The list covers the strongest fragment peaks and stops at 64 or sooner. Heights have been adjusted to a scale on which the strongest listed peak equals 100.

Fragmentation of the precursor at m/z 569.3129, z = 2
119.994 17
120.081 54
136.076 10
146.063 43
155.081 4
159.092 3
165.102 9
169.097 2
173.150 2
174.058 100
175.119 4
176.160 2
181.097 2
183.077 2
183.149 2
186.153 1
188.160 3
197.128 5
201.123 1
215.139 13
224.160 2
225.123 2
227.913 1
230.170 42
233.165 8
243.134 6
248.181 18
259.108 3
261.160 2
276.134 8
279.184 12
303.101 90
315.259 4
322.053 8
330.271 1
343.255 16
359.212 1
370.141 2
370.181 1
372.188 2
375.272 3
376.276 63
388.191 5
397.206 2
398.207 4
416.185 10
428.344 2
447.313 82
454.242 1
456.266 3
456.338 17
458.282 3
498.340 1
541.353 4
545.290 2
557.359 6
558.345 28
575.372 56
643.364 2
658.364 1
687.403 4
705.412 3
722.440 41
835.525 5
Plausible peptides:
* (ac)-MELFQAK(tmt) (confidence 99%)
Modified residues: acetylation on the N-terminus and a TMT 6/10/11-plex tag on K7
Formula: C49[13C]4H85N10[15N]O14S
Calculated monoisotopic mass: 1136.6103 Da
Error: +0.9 ppm
Matched intensity: 78%
Cleavages seen: 6 of 6
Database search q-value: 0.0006
From protein: Phosphatidylinositide phosphatase SAC2 (INPP5F, Q9Y2H2)
Taxon: Homo sapiens
Order taken from the database: none
Fragment annotation:
119.994 17 unknown
120.081 54 imm F
136.076 10 unknown
146.063 43 a1
155.081 4 unknown
159.092 3 unknown
165.102 9 unknown
169.097 2 unknown
173.150 2 unknown
174.058 100 b1
175.119 4 unknown
176.160 2 unknown
181.097 2 unknown
183.077 2 unknown
183.149 2 unknown
186.153 1 unknown
188.160 3 unknown
197.128 5 unknown
201.123 1 unknown
215.139 13 internal-EL-28
224.160 2 unknown
225.123 2 internal-EL-18
227.913 1 unknown
230.170 42 tag ion
233.165 8 internal-LF-28
243.134 6 internal-EL
248.181 18 unknown
259.108 3 unknown
261.160 2 internal-LF
276.134 8 internal-FQ
279.184 12 unknown
303.101 90 b2
315.259 4 unknown
322.053 8 unknown
330.271 1 unknown
343.255 16 unknown
359.212 1 unknown
370.141 2 unknown
370.181 1 unknown
372.188 2 unknown
375.272 3 unknown
376.276 63 y1
388.191 5 a3
397.206 2 unknown
398.207 4 unknown
416.185 10 b3
428.344 2 unknown
447.313 82 y2
454.242 1 unknown
456.266 3 unknown
456.338 17 unknown
458.282 3 unknown
498.340 1 unknown
541.353 4 unknown
545.290 2 unknown
557.359 6 y3-18
558.345 28 y3-17
575.372 56 y3
643.364 2 unknown
658.364 1 unknown
687.403 4 unknown
705.412 3 y4-17
722.440 41 y4
835.525 5 y5

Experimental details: The biological source of the sample is Homo sapiens. The study asks how N-glycosylation and ER quality control factors limit plasma membrane trafficking of PMP22 and its Charcot-Marie-Tooth disease variants. Myc-tagged wild type, glycosylation-deficient N41Q and unstable L16P PMP22 were expressed in HEK293 cells and co-immunoprecipitated with anti-myc beads; interacting proteins were quantified by TMT 6-plex against mock (untagged) controls. Recorded for this sample: strain: HEK293; material: cell lysate; treatment: anti-myc co-immunoprecipitation (PMP22 bait); extract: anti-myc immunoprecipitate; method: TMT 6-plex, MudPIT LC-MS/MS. The protease used was trypsin. Fragmentation: HCD.